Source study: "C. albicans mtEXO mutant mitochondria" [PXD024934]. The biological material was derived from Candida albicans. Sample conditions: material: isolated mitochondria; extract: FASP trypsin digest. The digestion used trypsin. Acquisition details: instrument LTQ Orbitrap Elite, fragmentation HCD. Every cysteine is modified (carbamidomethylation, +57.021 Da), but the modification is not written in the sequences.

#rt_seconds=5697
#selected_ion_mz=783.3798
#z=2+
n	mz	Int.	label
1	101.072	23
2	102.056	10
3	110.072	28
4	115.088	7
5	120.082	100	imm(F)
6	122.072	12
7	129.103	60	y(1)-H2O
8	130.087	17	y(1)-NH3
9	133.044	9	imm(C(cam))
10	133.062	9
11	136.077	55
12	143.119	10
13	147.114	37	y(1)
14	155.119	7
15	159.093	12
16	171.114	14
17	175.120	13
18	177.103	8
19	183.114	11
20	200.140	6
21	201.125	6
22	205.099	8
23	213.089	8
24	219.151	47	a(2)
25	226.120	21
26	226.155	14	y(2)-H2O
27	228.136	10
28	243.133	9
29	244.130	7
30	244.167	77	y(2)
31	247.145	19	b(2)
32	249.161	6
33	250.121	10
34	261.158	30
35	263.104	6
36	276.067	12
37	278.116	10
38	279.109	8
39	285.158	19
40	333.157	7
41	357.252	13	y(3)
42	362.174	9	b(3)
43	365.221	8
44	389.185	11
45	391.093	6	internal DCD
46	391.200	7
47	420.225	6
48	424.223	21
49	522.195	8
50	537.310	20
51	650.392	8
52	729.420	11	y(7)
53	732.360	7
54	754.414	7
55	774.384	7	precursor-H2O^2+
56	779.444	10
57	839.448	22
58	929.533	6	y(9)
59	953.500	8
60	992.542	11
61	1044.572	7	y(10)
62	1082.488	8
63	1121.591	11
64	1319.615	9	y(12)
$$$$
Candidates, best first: {"VFDCDSIDASVIPK": "99%"}
Calculated mass: 1564.7443 Da
Matched intensity: 44%
Bond coverage: 8 of 13
Protein: DNA-directed RNA polymerase (RPO41, A0A1D8PCA4)
Position in protein: 242-255
Taxon: Candida albicans
Order taken from the database: V1-F2, S6-I7, D8-V11